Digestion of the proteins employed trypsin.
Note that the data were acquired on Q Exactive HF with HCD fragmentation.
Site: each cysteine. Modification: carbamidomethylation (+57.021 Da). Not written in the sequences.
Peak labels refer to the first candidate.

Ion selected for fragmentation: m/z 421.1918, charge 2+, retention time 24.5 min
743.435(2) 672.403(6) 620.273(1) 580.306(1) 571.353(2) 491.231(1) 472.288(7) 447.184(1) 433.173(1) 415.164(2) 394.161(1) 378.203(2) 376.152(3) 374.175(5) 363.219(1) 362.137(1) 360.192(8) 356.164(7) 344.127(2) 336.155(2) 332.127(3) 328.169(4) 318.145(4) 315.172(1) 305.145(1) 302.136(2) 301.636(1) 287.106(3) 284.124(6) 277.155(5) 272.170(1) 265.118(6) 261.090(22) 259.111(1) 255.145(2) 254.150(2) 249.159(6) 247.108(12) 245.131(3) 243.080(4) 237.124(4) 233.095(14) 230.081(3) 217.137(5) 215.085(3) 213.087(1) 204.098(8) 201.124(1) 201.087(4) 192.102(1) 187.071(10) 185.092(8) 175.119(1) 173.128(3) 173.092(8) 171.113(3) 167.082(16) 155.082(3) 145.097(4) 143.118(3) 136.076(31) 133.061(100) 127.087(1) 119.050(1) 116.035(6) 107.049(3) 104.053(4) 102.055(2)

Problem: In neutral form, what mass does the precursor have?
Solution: 840.369 Da, which is the difference m/z − 1.00728 multiplied by 2.

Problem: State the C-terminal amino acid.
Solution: N = asparagine.

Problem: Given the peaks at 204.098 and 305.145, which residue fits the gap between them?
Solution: Between the peaks lies a gap of 101.047, matching threonine (T), for which the residue mass is 101.048.

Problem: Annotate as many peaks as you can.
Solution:
- 102.06: a1+
- 104.05: M immonium
- 116.04: y1-NH3+
- 133.06: y1+
- 136.08: Y immonium
- 145.10: TA-CO internal
- 155.08: TA-H2O internal
- 173.09: TA internal
- 187.07: y2-NH3+
- 204.10: y2+
- 217.14: MI-CO internal
- 233.10: a2+
- 237.12: YT-CO internal
- 243.08: b2-H2O+
- 245.13: MI internal
- 247.11: YT-H2O internal
- 249.16: IY-CO internal
- 261.09: b2+
- 265.12: YT internal
- 277.16: IY internal
- 305.15: y3+
- 318.15: YTA-H2O internal
- 336.16: YTA internal
- 356.16: b3-H2O+
- 360.19: IYT-H2O internal
- 374.18: b3+
- 378.20: IYT internal
- 620.27: b5-H2O+

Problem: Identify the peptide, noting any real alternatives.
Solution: EMIYTAN [strong]